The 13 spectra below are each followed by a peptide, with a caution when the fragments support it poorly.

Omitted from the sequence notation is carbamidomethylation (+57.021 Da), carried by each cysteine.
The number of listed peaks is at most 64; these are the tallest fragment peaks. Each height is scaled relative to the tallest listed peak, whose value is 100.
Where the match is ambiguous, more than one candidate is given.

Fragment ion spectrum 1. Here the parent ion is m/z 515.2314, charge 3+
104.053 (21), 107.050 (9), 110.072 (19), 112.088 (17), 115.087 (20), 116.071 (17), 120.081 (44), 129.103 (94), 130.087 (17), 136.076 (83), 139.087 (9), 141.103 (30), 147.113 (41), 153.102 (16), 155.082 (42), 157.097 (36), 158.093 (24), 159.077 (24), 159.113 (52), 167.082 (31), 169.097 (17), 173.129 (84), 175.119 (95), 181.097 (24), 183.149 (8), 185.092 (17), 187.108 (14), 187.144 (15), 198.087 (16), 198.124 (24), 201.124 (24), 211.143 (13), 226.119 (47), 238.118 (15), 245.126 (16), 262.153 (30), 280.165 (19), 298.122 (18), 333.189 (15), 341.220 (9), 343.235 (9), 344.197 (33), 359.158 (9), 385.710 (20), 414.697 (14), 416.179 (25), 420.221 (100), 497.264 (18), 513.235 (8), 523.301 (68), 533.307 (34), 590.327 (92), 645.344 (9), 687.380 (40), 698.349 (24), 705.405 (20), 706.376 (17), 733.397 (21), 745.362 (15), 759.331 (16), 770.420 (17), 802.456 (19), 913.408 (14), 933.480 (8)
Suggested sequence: KDDGPYT(+79.97)PGLSASR
Match probability: 0.99
Competing matches: none in contention
Chemical formula: C62H99N18O26P; Calculated monoisotopic mass: 1542.6716 Da; Precursor mass error: +0.5 ppm; Organism: Neurospora crassa
Peak labels: 420.221: y4, 175.119: y1, 590.327: y6, 173.129: internal-LS-CO, 136.076: immonium Y, 226.119: b2-H2O, 155.082: internal-GP, 687.380: y7, 533.307: y5, 344.197: y7++, 262.153: y2, 416.179: b4, 201.124: internal-LS, 159.077: internal-SA, 158.093: y1-NH3, 385.710: y8-H3PO4++, 770.420: y8-H3PO4, 112.088: immonium R-NH3, 245.126: y2-NH3, 759.331: b7-H3PO4, 333.189: y3, 913.408: b9-H3PO4, 359.158: b3, 933.480: y9-H3PO4, 513.235: b5

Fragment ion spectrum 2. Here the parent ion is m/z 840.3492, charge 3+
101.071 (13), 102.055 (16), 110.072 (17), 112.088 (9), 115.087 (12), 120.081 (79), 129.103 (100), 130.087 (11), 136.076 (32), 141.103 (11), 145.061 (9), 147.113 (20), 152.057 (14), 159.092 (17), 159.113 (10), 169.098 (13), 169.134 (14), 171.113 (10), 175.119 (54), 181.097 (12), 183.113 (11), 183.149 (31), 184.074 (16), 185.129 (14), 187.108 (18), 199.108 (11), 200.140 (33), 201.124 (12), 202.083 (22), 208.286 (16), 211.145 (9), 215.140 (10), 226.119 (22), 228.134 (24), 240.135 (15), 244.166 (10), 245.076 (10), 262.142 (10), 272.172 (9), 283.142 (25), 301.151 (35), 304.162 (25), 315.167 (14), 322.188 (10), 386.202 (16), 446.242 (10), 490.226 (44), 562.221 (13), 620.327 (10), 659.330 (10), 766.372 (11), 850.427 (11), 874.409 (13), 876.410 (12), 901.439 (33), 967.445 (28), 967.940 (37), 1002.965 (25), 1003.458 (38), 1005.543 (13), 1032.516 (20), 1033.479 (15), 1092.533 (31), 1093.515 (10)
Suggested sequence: SGVSTEDEWEKVS(+79.97)ENENEKDK
Match probability: 0.35
Competing matches: S(+79.97)GVSTEDEWEKVSENENEKDK (confidence 0.15); SGVS(+79.97)TEDEWEKVSENENEKDK (confidence 0.10)
Peak labels (first sequence): 129.103: y1-H2O, 226.119: b3-H2O, 147.113: y1, 187.108: y3-NH3++, 159.092: immonium W, 102.055: immonium E, 876.410: y7, 130.087: y1-NH3, 262.142: y2, 145.061: b2

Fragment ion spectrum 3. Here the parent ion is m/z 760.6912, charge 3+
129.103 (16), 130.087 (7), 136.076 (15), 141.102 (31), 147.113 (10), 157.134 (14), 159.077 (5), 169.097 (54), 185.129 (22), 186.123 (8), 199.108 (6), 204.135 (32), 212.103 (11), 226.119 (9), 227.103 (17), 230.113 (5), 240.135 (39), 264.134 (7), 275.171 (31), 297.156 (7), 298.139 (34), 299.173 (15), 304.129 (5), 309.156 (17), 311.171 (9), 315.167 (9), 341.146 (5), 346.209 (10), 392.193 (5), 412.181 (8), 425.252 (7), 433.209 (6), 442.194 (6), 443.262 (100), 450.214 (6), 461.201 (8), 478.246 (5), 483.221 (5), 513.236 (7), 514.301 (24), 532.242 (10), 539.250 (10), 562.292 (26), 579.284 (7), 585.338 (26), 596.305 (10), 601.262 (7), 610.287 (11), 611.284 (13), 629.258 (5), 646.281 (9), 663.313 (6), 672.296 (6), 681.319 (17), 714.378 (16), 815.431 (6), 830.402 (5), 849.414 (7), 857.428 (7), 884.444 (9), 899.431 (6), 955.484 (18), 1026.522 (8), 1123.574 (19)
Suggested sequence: IANPEAYASAAPAAS(+79.97)TEAAPAAGK
Match probability: 0.98
Competing matches: none in contention
Chemical formula: C95H151N26O37P; Calculated monoisotopic mass: 2279.0471 Da; Precursor mass error: +2.0 ppm; Organism: Neurospora crassa
Peak labels: 443.262: y5, 169.097: internal-AP, 240.135: internal-AAP, 298.139: internal-PEA, 204.135: y2, 275.171: y3, 141.102: internal-AP-CO, 562.292: y13-H3PO4++, 585.338: y7, 514.301: y6, 185.129: b2, 1123.574: y13-H3PO4, 955.484: y11-H3PO4, 227.103: internal-PE, 129.103: y1-H2O, 714.378: y8, 136.076: immonium Y, 299.173: b3, 157.134: a2, 611.284: y13++, 212.103: internal-NP, 532.242: internal-PEAYA, 147.113: y1, 346.209: y4, 596.305: b6, 884.444: y10-H3PO4, 311.171: internal-AAPA, 186.123: y2-H2O, 461.201: internal-PEAY, 412.181: internal-ANPE, 1026.522: y12-H3PO4, 579.284: b6-NH3, 297.156: internal-PAAG, 130.087: y1-NH3, 899.431: b9-H2O, 815.431: y9, 199.108: internal-PE-CO, 830.402: b8, 230.113: internal-ASA, 341.146: internal-NPE, 478.246: y11-H3PO4++, 159.077: internal-AS

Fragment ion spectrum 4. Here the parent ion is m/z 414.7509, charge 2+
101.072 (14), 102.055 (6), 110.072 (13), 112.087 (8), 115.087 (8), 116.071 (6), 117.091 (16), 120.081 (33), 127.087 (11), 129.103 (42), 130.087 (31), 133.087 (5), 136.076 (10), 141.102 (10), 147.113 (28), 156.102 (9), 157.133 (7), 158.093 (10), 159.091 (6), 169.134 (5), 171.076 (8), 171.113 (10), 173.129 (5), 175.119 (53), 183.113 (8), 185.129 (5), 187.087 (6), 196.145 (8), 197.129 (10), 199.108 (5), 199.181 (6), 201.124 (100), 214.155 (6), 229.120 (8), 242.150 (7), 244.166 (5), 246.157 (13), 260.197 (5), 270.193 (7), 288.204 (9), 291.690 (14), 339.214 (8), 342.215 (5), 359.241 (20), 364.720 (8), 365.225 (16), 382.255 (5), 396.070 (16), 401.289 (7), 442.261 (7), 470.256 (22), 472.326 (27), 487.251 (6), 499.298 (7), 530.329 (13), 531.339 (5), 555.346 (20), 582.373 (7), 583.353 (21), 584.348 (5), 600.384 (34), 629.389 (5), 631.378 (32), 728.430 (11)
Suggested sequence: DIQILAR
Match probability: 0.75
Competing matches: none in contention
Peak labels: 201.124: a2, 175.119: y1, 600.384: y5, 472.326: y4, 470.256: b4, 583.353: b5, 359.241: y3, 101.072: immonium Q, 246.157: y2, 158.093: y1-NH3, 112.087: immonium R-NH3, 229.120: b2, 342.215: y3-NH3

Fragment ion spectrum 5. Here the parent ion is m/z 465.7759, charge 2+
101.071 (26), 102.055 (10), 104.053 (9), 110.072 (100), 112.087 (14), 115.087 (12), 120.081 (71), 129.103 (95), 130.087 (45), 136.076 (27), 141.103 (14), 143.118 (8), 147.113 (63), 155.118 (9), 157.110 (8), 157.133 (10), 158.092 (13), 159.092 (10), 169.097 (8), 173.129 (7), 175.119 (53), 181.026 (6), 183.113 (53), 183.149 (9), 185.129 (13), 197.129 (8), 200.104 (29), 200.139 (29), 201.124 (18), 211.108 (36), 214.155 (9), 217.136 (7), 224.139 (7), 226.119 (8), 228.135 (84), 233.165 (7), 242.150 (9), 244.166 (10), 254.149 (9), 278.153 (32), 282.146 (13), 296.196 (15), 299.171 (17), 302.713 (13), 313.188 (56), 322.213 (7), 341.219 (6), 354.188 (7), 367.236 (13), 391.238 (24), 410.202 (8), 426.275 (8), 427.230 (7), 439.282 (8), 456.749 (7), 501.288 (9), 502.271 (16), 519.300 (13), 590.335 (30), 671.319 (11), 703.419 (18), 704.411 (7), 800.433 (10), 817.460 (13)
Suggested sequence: LNLAQLMK
Match probability: 0.99
Competing matches: none in contention
Chemical formula: C41H75N11O11S; Calculated monoisotopic mass: 929.5368 Da; Precursor mass error: +0.5 ppm; Organism: Neurospora crassa
Peak labels: 129.103: y1-H2O, 228.135: b2, 147.113: y1, 313.188: internal-LAQ, 130.087: y1-NH3, 211.108: b2-NH3, 278.153: y2, 590.335: y5, 200.139: a2, 101.071: immonium Q, 391.238: y3, 703.419: y6, 299.171: internal-NLA, 502.271: y4-NH3, 519.300: y4, 817.460: y7, 800.433: y7-NH3, 104.053: immonium M, 501.288: y4-H2O, 426.275: internal-LAQL, 427.230: internal-NLAQ, 341.219: b3

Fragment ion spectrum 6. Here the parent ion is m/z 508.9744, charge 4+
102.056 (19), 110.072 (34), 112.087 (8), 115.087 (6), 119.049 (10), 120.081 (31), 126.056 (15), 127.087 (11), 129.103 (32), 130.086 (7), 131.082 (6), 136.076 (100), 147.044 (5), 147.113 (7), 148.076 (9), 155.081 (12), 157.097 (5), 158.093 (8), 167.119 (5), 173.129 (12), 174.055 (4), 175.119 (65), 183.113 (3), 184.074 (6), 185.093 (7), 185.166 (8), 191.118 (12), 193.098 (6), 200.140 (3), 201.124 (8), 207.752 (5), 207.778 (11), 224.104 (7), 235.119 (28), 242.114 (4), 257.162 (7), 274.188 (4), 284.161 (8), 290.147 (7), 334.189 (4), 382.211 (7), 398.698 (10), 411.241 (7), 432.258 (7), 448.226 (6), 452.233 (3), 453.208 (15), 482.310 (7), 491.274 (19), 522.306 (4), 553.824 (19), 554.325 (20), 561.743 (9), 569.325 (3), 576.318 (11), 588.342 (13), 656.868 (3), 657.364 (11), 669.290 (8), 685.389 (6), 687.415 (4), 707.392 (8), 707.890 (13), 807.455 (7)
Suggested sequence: AFNHRTS(+79.97)VEIESEYDR
Match probability: 0.60
Competing matches: AFNHRT(+79.97)SVEIESEYDR (confidence 0.30)
Organism: Neurospora crassa
Peak labels (first sequence): 136.076: immonium Y, 175.119: y1, 110.072: immonium H, 120.081: immonium F, 102.056: immonium E, 453.208: y3, 191.118: a2, 398.698: b7-H3PO4++, 561.743: b9++, 158.093: y1-NH3, 669.290: y5, 112.087: immonium R-NH3, 290.147: y2, 448.226: b8-H3PO4++

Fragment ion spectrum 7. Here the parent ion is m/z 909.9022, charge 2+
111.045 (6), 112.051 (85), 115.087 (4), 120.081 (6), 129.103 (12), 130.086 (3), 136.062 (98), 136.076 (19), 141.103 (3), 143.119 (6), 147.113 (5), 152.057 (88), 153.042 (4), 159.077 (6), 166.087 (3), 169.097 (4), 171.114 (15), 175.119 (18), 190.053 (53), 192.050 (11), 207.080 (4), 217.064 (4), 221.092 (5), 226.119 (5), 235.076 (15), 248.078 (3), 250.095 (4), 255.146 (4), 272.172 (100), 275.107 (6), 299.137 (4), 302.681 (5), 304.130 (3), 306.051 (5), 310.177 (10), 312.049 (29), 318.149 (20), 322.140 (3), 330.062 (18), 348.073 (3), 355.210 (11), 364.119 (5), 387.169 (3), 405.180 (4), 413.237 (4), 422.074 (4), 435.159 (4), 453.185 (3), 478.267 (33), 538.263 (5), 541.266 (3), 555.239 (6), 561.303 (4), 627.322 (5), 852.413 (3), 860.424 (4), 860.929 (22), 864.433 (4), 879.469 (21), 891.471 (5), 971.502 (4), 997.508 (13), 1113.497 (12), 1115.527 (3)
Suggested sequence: AVM(+15.99)SEATPQGATT(+79.97)PAYK
Match probability: 0.95
Competing matches: none in contention
Chemical formula: C74H120N19O30PS; Calculated monoisotopic mass: 1817.7907 Da; Precursor mass error: -0.5 ppm; Organism: Neurospora crassa
Peak labels: 478.267: y4, 318.149: b3, 136.076: immonium Y, 171.114: b2, 1113.497: y10, 129.103: y1-H2O, 310.177: y2, 143.119: a2, 147.113: y1, 561.303: y5-H3PO4, 405.180: b4, 541.266: b6-CH4SO, 130.086: y1-NH3, 387.169: b4-H2O

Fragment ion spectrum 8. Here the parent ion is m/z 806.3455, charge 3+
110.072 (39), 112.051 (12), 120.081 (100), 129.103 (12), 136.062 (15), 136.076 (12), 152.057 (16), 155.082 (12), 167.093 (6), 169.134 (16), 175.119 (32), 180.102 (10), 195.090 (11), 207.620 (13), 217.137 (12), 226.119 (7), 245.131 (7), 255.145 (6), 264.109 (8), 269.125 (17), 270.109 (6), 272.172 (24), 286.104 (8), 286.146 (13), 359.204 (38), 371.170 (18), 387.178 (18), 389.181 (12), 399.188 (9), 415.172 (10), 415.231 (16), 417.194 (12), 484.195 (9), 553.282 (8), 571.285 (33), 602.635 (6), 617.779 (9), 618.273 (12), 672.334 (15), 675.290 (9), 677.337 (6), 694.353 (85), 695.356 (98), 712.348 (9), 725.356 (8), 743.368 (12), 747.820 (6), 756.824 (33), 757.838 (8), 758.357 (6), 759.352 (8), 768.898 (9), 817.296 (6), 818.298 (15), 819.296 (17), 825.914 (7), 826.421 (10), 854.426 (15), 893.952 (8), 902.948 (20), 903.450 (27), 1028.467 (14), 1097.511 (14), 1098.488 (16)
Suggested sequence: (-17.03)-QGTFPGNLSRT(+79.97)PSST(+79.97)ATPDSPR
Match probability: 0.30
Competing matches: (-17.03)-QGTFPGNLSRT(+79.97)PSS(+79.97)TATPDSPR (confidence 0.15); (-17.03)-QGTFPGNLS(+79.97)RTPSST(+79.97)ATPDSPR (confidence 0.10); (-17.03)-QGTFPGNLSRT(+79.97)PS(+79.97)STATPDSPR (confidence 0.10)
Peak labels (first sequence): 120.081: immonium F, 359.204: y3, 571.285: y5, 175.119: y1, 272.172: y2, 269.125: internal-PGN, 672.334: y6, 286.146: y5++, 743.368: y7, 725.356: y7-H2O, 255.145: y2-NH3, 270.109: b3

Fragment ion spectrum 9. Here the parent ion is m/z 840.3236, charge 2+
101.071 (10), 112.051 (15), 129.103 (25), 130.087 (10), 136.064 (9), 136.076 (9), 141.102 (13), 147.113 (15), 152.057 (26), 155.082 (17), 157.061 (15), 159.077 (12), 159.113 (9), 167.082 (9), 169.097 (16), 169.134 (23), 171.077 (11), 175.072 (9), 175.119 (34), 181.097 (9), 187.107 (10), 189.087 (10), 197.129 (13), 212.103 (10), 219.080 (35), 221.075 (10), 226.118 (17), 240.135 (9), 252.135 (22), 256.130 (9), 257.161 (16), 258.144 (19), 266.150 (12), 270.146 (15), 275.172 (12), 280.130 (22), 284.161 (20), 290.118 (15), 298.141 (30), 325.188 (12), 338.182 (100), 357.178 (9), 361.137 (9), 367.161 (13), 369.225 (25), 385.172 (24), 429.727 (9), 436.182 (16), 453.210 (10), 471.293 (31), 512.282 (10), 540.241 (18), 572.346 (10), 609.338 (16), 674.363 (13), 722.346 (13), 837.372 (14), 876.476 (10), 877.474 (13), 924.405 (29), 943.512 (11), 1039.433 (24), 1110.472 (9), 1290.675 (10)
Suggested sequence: (-17.03)-QSVSSADSDS(+79.97)LSDYR
Match probability: 0.95
Competing matches: none in contention
Chemical formula: C64H99N18O33P; Calculated monoisotopic mass: 1678.6360 Da; Precursor mass error: -2.0 ppm; Organism: Neurospora crassa
Peak labels: 338.182: y2, 175.119: y1, 298.141: b3, 924.405: y8-H3PO4, 1039.433: y9-H3PO4, 385.172: b4, 280.130: b3-H2O, 540.241: y4, 436.182: y3-NH3, 270.146: a3, 837.372: y7-H3PO4, 367.161: b4-H2O, 722.346: y6-H3PO4, 171.077: a2, 101.071: immonium Q, 453.210: y3, 361.137: internal-SSAD, 357.178: a4, 136.076: immonium Y, 1110.472: y10-H3PO4

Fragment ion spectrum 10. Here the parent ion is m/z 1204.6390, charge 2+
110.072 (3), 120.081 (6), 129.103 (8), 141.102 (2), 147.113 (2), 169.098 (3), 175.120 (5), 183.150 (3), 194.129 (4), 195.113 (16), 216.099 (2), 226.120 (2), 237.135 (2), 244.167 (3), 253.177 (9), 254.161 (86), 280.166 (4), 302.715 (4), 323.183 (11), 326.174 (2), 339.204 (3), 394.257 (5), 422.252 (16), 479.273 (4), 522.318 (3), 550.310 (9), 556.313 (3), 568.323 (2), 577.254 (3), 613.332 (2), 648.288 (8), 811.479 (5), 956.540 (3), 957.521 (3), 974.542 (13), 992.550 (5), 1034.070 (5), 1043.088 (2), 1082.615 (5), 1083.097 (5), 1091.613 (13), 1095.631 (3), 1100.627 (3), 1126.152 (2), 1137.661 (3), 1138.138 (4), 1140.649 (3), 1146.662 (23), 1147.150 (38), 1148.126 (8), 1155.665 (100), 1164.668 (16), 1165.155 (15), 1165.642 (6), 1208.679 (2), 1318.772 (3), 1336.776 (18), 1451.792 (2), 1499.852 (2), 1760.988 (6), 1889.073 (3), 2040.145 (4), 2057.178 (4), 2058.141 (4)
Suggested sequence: RPS(+79.97)VGAPLVDIQGGVAPAGVSRPK
Match probability: 0.90
Competing matches: none in contention
Chemical formula: C102H175N32O33P; Calculated monoisotopic mass: 2407.2737 Da; Precursor mass error: -4.3 ppm; Organism: Neurospora crassa
Peak labels: 1155.665: p-H3PO4++, 254.161: b2, 1336.776: y14, 422.252: b4-H3PO4, 974.542: b10-H3PO4, 323.183: b3-H3PO4, 550.310: b6-H3PO4, 129.103: y1-H2O, 648.288: b6, 1760.988: y18, 1034.070: b22-H3PO4++, 811.479: y8, 1082.615: b23-H3PO4++, 479.273: b5-H3PO4, 2057.178: y22-H3PO4, 1095.631: y12, 577.254: b5, 339.204: internal-GAPL, 1889.073: y20, 1318.772: y14-H2O, 169.098: internal-AP, 244.167: y2, 147.113: y1, 1451.792: y15, 237.135: b2-NH3, 568.323: internal-PAGVSR, 141.102: internal-AP-CO, 1499.852: b16-H3PO4, 226.120: internal-GAP

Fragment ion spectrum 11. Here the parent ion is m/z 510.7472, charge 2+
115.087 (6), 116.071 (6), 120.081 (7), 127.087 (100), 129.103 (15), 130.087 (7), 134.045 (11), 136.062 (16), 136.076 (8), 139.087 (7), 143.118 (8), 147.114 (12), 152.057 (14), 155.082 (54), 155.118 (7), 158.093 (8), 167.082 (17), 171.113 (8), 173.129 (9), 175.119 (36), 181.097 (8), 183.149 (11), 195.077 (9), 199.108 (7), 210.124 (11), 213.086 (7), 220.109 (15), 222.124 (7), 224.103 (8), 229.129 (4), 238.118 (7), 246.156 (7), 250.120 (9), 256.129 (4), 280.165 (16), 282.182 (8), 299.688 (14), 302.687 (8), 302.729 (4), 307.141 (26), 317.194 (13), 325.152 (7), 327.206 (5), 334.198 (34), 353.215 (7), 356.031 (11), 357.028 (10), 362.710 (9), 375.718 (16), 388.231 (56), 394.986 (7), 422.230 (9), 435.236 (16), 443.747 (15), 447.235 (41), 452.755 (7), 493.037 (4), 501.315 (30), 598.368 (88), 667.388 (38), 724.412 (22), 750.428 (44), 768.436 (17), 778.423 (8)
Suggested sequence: GPTS(+79.97)PIAAAR
Match probability: 0.99
Competing matches: none in contention
Chemical formula: C40H70N13O16P; Calculated monoisotopic mass: 1019.4801 Da; Precursor mass error: -0.3 ppm; Organism: Neurospora crassa
Peak labels: 127.087: a2, 598.368: y6, 388.231: y4, 155.082: b2, 667.388: y7-H3PO4, 175.119: y1, 334.198: y7-H3PO4++, 501.315: y5, 768.436: y8-H3PO4, 299.688: y6++, 317.194: y3, 181.097: internal-PT-H2O, 158.093: y1-NH3, 282.182: internal-PIA, 171.113: internal-PT-CO, 325.152: b4-H3PO4, 238.118: b3-H2O, 199.108: internal-PT, 246.156: y2, 327.206: internal-IAAA, 229.129: y2-NH3, 256.129: b3

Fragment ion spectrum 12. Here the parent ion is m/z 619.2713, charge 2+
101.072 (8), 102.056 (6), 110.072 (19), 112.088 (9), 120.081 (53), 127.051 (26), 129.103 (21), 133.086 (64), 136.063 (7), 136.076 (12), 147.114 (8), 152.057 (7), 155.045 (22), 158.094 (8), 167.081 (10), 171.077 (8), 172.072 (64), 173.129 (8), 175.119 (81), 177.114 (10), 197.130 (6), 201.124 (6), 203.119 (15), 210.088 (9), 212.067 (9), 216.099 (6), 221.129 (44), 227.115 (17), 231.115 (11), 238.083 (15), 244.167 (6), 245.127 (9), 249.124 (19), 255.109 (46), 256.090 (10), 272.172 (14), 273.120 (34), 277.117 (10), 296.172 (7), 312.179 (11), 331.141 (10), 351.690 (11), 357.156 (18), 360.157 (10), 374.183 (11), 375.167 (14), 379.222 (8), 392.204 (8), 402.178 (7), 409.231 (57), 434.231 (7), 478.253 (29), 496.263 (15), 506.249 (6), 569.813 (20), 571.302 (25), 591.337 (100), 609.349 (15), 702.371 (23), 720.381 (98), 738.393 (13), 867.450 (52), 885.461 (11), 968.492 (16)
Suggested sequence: GNTFEIS(+79.97)PHR
Match probability: 0.99
Competing matches: none in contention
Chemical formula: C50H77N16O19P; Calculated monoisotopic mass: 1236.5289 Da; Precursor mass error: -0.6 ppm; Organism: Neurospora crassa
Peak labels: 591.337: y5-H3PO4, 720.381: y6-H3PO4, 175.119: y1, 172.072: b2, 409.231: y3, 120.081: immonium F, 867.450: y7-H3PO4, 255.109: b3-H2O, 221.129: internal-TF-CO, 273.120: b3, 478.253: y4-H3PO4, 155.045: b2-NH3, 249.124: internal-TF, 110.072: immonium H, 968.492: y8-H3PO4, 312.179: y2, 231.115: internal-TF-H2O, 277.117: internal-FE, 256.090: b3-NH3, 245.127: a3, 112.088: immonium R-NH3, 392.204: y3-NH3, 158.094: y1-NH3, 402.178: b4-H2O, 296.172: y5-H3PO4++, 434.231: y7-H3PO4++, 216.099: internal-NT, 102.056: immonium E

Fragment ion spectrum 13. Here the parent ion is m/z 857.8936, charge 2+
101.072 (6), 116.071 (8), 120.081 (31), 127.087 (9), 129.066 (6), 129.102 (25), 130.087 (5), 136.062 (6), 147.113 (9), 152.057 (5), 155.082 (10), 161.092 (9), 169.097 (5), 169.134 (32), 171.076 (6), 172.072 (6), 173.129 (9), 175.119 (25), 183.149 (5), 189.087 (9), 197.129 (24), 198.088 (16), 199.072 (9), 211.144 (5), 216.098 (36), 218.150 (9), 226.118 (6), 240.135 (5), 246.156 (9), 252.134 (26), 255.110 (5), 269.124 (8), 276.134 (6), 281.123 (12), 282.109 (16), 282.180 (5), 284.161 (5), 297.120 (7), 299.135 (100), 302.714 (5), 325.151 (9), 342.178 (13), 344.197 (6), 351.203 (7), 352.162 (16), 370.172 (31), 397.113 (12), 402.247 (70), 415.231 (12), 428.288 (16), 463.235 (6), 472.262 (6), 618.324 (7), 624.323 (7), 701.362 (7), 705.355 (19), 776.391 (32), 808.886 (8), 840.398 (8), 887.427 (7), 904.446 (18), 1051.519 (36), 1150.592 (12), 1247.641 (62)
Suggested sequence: TNT(+79.97)APVFQASTDGVAR
Match probability: 0.99
Competing matches: none in contention
Chemical formula: C69H112N21O28P; Calculated monoisotopic mass: 1713.7723 Da; Precursor mass error: +0.2 ppm; Organism: Neurospora crassa
Peak labels: 299.135: b3-H3PO4, 402.247: y4, 1247.641: y12, 216.098: b2, 1051.519: y10, 169.134: internal-PV-CO, 776.391: y8, 120.081: immonium F, 370.172: b4-H3PO4, 175.119: y1, 197.129: internal-PV, 705.355: y7, 904.446: y9, 198.088: b2-H2O, 397.113: b3, 1150.592: y11, 161.092: internal-ST-CO, 199.072: b2-NH3, 246.156: y2, 189.087: internal-ST, 701.362: y14-H3PO4++, 887.427: y9-NH3, 618.324: y6, 624.323: y12++, 171.076: internal-ST-H2O, 101.072: immonium Q, 344.197: internal-PVF, 276.134: internal-FQ, 169.097: internal-AP

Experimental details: Biological source: Neurospora crassa. The sample was digested using trypsin. Acquired on Q Exactive.